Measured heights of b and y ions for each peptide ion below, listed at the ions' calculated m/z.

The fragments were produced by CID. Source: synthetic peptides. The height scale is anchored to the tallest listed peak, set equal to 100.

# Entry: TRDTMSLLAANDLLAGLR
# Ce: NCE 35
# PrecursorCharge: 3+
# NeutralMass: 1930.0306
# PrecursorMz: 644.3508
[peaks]
mz=793.914, ab=100, ann=b15^2
mz=416.262, ab=91, ann=y4
mz=345.224, ab=82, ann=y3
mz=758.395, ab=72, ann=b14^2
mz=878.967, ab=70, ann=b17^2
mz=529.346, ab=49, ann=y5
mz=871.500, ab=49, ann=y8
mz=495.258, ab=34, ann=b9^2
mz=942.537, ab=32, ann=y9
mz=530.776, ab=31, ann=b10^2
mz=701.853, ab=25, ann=b13^2
mz=822.425, ab=25, ann=b16^2
mz=459.739, ab=23, ann=b8^2
mz=757.457, ab=23, ann=y7
mz=805.387, ab=23, ann=b7
mz=692.303, ab=22, ann=b6
mz=918.471, ab=20, ann=b8
mz=1013.574, ab=19, ann=y10
mz=587.798, ab=15, ann=b11^2
mz=989.508, ab=12, ann=b9
mz=288.203, ab=11, ann=y2
mz=507.291, ab=11, ann=y10^2
mz=346.655, ab=9, ann=b6^2
mz=779.935, ab=8, ann=y15^2
mz=471.772, ab=7, ann=y9^2
mz=563.833, ab=7, ann=y11^2
mz=474.231, ab=5, ann=b4
mz=1060.546, ab=5, ann=b10
mz=403.197, ab=4, ann=b7^2
mz=436.253, ab=4, ann=y8^2
mz=729.411, ab=3, ann=y14^2
mz=605.271, ab=2, ann=b5
mz=258.156, ab=1, ann=b2
mz=373.183, ab=1, ann=b3
mz=620.375, ab=1, ann=y12^2
END

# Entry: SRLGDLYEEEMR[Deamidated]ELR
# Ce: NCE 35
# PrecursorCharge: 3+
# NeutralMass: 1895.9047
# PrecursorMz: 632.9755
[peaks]
mz=861.904, ab=100, ann=b14^2
mz=596.778, ab=87, ann=b10^2
mz=805.420, ab=85, ann=b7
mz=417.246, ab=75, ann=y3
mz=662.298, ab=67, ann=b11^2
mz=467.735, ab=48, ann=b8^2
mz=574.331, ab=47, ann=y4
mz=740.840, ab=46, ann=b12^2
mz=288.203, ab=45, ann=y2
mz=532.256, ab=40, ann=b9^2
mz=705.371, ab=32, ann=y5
mz=834.414, ab=23, ann=y6
mz=934.463, ab=22, ann=b8
mz=963.456, ab=19, ann=y7
mz=403.214, ab=17, ann=b7^2
mz=417.711, ab=17, ann=y6^2
mz=1192.548, ab=16, ann=b10
mz=546.753, ab=14, ann=y8^2
mz=482.232, ab=12, ann=y7^2
mz=529.273, ab=12, ann=b5
mz=642.357, ab=11, ann=b6
mz=353.189, ab=10, ann=y5^2
mz=1063.505, ab=10, ann=b9
mz=1092.499, ab=10, ann=y8
mz=742.340, ab=5, ann=y11^2
mz=827.393, ab=5, ann=y13^2
mz=905.444, ab=4, ann=y14^2
mz=244.140, ab=3, ann=b2
mz=1323.589, ab=3, ann=b11
mz=414.246, ab=2, ann=b4
mz=628.285, ab=2, ann=y9^2
mz=684.827, ab=2, ann=y10^2
mz=321.682, ab=1, ann=b6^2
mz=770.851, ab=1, ann=y12^2
END

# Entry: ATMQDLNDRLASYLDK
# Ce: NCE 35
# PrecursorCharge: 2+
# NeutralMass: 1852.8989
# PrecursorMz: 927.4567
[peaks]
mz=1229.594, ab=100, ann=b11
mz=965.541, ab=74, ann=y8
mz=625.319, ab=56, ann=y5
mz=1707.801, ab=50, ann=b15
mz=1307.695, ab=49, ann=y11
mz=1592.774, ab=48, ann=b14
mz=654.351, ab=47, ann=y11^2
mz=841.414, ab=47, ann=y14^2
mz=1316.626, ab=43, ann=b12
mz=1479.690, ab=42, ann=b13
mz=696.356, ab=35, ann=y6
mz=375.224, ab=31, ann=y3
mz=1158.557, ab=28, ann=b10
mz=538.287, ab=24, ann=y4
mz=889.372, ab=23, ann=b8
mz=1045.473, ab=21, ann=b9
mz=854.404, ab=18, ann=b15^2
mz=1194.611, ab=18, ann=y10
mz=775.894, ab=17, ann=y13^2
mz=1422.722, ab=15, ann=y12
mz=547.218, ab=12, ann=b5
mz=660.302, ab=12, ann=b6
mz=809.440, ab=10, ann=y7
mz=1080.568, ab=10, ann=y9
mz=891.938, ab=9, ann=y15^2
mz=615.301, ab=7, ann=b11^2
mz=432.191, ab=5, ann=b4
mz=262.140, ab=4, ann=y2
mz=304.133, ab=4, ann=b3
mz=597.809, ab=4, ann=y10^2
mz=711.865, ab=4, ann=y12^2
mz=740.348, ab=4, ann=b13^2
mz=774.345, ab=4, ann=b7
mz=579.782, ab=3, ann=b10^2
mz=796.891, ab=3, ann=b14^2
mz=1550.781, ab=3, ann=y13
mz=483.274, ab=2, ann=y8^2
mz=1681.821, ab=2, ann=y14
mz=658.817, ab=1, ann=b12^2
END

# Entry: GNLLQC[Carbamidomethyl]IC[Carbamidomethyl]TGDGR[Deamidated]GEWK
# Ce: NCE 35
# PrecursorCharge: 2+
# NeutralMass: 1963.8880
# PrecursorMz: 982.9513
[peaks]
mz=1166.490, ab=100, ann=y10
mz=733.363, ab=71, ann=y6
mz=519.256, ab=66, ann=y4
mz=848.390, ab=58, ann=y7
mz=1006.459, ab=52, ann=y9
mz=1439.604, ab=52, ann=y12
mz=1232.540, ab=50, ann=b11
mz=905.411, ab=47, ann=y8
mz=1567.663, ab=28, ann=y13
mz=784.335, ab=27, ann=y13^2
mz=897.419, ab=25, ann=y15^2
mz=333.192, ab=24, ann=y2
mz=1446.646, ab=24, ann=b13
mz=799.413, ab=23, ann=b7
mz=1117.513, ab=22, ann=b10
mz=840.877, ab=16, ann=y14^2
mz=1279.574, ab=16, ann=y11
mz=1632.710, ab=16, ann=b15
mz=959.444, ab=15, ann=b8
mz=1818.790, ab=12, ann=b16
mz=1060.491, ab=11, ann=b9
mz=398.240, ab=10, ann=b4
mz=720.306, ab=9, ann=y12^2
mz=285.156, ab=8, ann=b3
mz=526.298, ab=8, ann=b5
mz=676.341, ab=7, ann=y5
mz=462.235, ab=6, ann=y3
mz=1289.561, ab=6, ann=b12
mz=686.329, ab=5, ann=b6
mz=583.748, ab=3, ann=y10^2
mz=752.338, ab=3, ann=b14^2
mz=909.898, ab=3, ann=b16^2
mz=453.209, ab=2, ann=y8^2
mz=1503.668, ab=2, ann=b14
mz=954.441, ab=1, ann=y16^2
mz=1680.747, ab=1, ann=y14
END

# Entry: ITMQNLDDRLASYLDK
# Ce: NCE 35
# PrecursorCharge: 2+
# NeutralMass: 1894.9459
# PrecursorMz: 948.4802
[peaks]
mz=1271.641, ab=100, ann=b11
mz=965.541, ab=88, ann=y8
mz=1080.568, ab=87, ann=y9
mz=1634.821, ab=74, ann=b14
mz=1749.848, ab=71, ann=b15
mz=1521.737, ab=61, ann=b13
mz=625.319, ab=44, ann=y5
mz=841.414, ab=40, ann=y14^2
mz=1358.673, ab=39, ann=b12
mz=891.938, ab=33, ann=y15^2
mz=931.419, ab=33, ann=b8
mz=1195.595, ab=31, ann=y10
mz=1200.604, ab=28, ann=b10
mz=816.392, ab=24, ann=b7
mz=538.287, ab=22, ann=y4
mz=1087.520, ab=22, ann=b9
mz=696.356, ab=21, ann=y6
mz=775.894, ab=20, ann=y13^2
mz=875.427, ab=20, ann=b15^2
mz=1308.679, ab=20, ann=y11
mz=375.224, ab=17, ann=y3
mz=588.281, ab=16, ann=b5
mz=1422.722, ab=16, ann=y12
mz=809.440, ab=12, ann=y7
mz=711.865, ab=8, ann=y12^2
mz=1550.781, ab=8, ann=y13
mz=817.914, ab=5, ann=b14^2
mz=1681.821, ab=5, ann=y14
mz=474.238, ab=4, ann=b4
mz=544.264, ab=4, ann=b9^2
mz=701.365, ab=4, ann=b6
mz=600.806, ab=3, ann=b10^2
mz=636.324, ab=3, ann=b11^2
mz=761.372, ab=3, ann=b13^2
mz=346.180, ab=2, ann=b3
mz=483.274, ab=2, ann=y8^2
mz=679.840, ab=2, ann=b12^2
mz=540.788, ab=1, ann=y9^2
END

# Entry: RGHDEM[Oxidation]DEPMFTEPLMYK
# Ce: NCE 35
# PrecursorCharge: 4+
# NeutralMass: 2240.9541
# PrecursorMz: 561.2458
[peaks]
mz=607.732, ab=100, ann=b10^2
mz=651.353, ab=100, ann=y5
mz=681.266, ab=78, ann=b11^2
mz=542.212, ab=50, ann=b9^2
mz=514.760, ab=36, ann=y8^2
mz=488.196, ab=34, ann=b12^3
mz=441.217, ab=30, ann=y3
mz=326.180, ab=26, ann=y5^2
mz=454.513, ab=26, ann=b11^3
mz=493.685, ab=26, ann=b8^2
mz=881.444, ab=25, ann=y7
mz=796.311, ab=23, ann=b13^2
mz=531.210, ab=18, ann=b13^3
mz=780.396, ab=14, ann=y6
mz=731.790, ab=12, ann=b12^2
mz=310.176, ab=8, ann=y2
mz=429.164, ab=8, ann=b7^2
mz=699.290, ab=8, ann=b17^3
mz=361.810, ab=7, ann=b9^3
mz=554.301, ab=7, ann=y4
mz=644.936, ab=7, ann=b16^3
mz=1028.512, ab=7, ann=y8
mz=298.133, ab=6, ann=b5^2
mz=371.650, ab=6, ann=b6^2
mz=405.490, ab=6, ann=b10^3
mz=595.258, ab=6, ann=b5
mz=466.216, ab=5, ann=b4
mz=901.380, ab=4, ann=b15^2
mz=601.255, ab=3, ann=b15^3
mz=986.363, ab=3, ann=b8
mz=233.611, ab=2, ann=b4^2
mz=351.189, ab=2, ann=b3
mz=390.702, ab=2, ann=y6^2
mz=628.806, ab=2, ann=y10^2
mz=742.294, ab=2, ann=b6
mz=966.900, ab=2, ann=b16^2
mz=580.280, ab=1, ann=y9^2
mz=676.951, ab=1, ann=y16^3
mz=693.328, ab=1, ann=y11^2
mz=857.321, ab=1, ann=b7
END

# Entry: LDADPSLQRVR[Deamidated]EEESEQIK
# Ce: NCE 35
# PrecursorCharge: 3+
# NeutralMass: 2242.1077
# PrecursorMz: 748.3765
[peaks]
mz=914.974, ab=100, ann=y15^2
mz=1008.006, ab=21, ann=y17^2
mz=415.182, ab=16, ann=b4
mz=972.487, ab=10, ann=y16^2
mz=766.389, ab=8, ann=y12^2
mz=866.447, ab=6, ann=y14^2
mz=604.330, ab=5, ann=y5
mz=702.360, ab=5, ann=y11^2
mz=712.351, ab=5, ann=b7
mz=991.458, ab=5, ann=y8
mz=1065.519, ab=5, ann=y18^2
mz=229.118, ab=4, ann=b2
mz=548.293, ab=4, ann=b10^2
mz=992.466, ab=4, ann=b17^2
mz=822.931, ab=3, ann=y13^2
mz=300.155, ab=2, ann=b3
mz=574.775, ab=2, ann=y9^2
mz=599.267, ab=2, ann=b6
mz=626.836, ab=2, ann=b11^2
mz=691.357, ab=2, ann=b12^2
mz=733.373, ab=2, ann=y6
mz=862.415, ab=2, ann=y7
mz=863.916, ab=2, ann=b15^2
mz=1049.008, ab=2, ann=b18^2
mz=496.233, ab=1, ann=y8^2
mz=498.759, ab=1, ann=b9^2
mz=624.309, ab=1, ann=y10^2
mz=820.400, ab=1, ann=b14^2
mz=1148.543, ab=1, ann=y9
mz=1247.611, ab=1, ann=y10
END